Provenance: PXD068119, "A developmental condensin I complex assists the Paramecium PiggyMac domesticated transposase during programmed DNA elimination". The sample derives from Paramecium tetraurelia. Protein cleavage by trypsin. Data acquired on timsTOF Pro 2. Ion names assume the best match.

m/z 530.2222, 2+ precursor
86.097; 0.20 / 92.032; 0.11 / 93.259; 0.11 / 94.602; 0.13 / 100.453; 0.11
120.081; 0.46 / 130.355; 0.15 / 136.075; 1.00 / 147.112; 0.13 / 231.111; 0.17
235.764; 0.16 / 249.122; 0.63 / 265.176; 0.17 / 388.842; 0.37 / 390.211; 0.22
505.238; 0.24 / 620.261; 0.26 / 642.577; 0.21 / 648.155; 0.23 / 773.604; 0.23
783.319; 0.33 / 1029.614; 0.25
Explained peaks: 390.211 -> y3 | 505.238 -> y4 | 620.261 -> y5 | 783.319 -> y6 | 249.122 -> a2 | 120.081 -> imm. F | 136.075 -> imm. Y
Call: EFYDDSQR [99%]
PTMs: none | Formula: C45H62N12O18 | Theoretical neutral mass: 1058.4305 Da | Mass error: -0.6 ppm | Intensity explained: 54%